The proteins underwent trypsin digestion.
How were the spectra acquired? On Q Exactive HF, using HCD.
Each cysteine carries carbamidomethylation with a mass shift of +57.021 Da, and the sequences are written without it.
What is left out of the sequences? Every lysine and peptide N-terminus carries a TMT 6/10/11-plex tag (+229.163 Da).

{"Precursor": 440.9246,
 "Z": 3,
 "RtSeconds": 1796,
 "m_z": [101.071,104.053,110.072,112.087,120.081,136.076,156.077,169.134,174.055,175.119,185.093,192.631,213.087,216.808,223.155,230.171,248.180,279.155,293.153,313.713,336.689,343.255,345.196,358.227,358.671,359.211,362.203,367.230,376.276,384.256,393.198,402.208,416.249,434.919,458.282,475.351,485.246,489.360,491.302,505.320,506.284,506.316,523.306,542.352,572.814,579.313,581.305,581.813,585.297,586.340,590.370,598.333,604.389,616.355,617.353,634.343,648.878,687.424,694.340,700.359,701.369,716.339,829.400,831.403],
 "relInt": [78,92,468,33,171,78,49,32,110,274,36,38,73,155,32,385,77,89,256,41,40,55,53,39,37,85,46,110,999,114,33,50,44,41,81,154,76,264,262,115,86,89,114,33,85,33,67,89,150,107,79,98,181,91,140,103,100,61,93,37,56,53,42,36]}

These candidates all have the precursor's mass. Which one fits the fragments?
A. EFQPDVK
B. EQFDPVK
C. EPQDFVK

EFQPDVK, listed as A. The b and y ion matches total 7 for A, 5 for B and 3 for C.

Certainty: 98%
Peak identities:
y1 +K: 376.276
y2 +V: 475.351
y3 +D: 590.370
y4 +P: 687.424
b1 +E: 359.211
b2 +F: 506.284
b3 +Q: 634.343
b5-NH3: 829.400
precursor-H2O(3+): 434.919
Imm-Q: 101.071
Imm-F: 120.081
tag ion: 230.171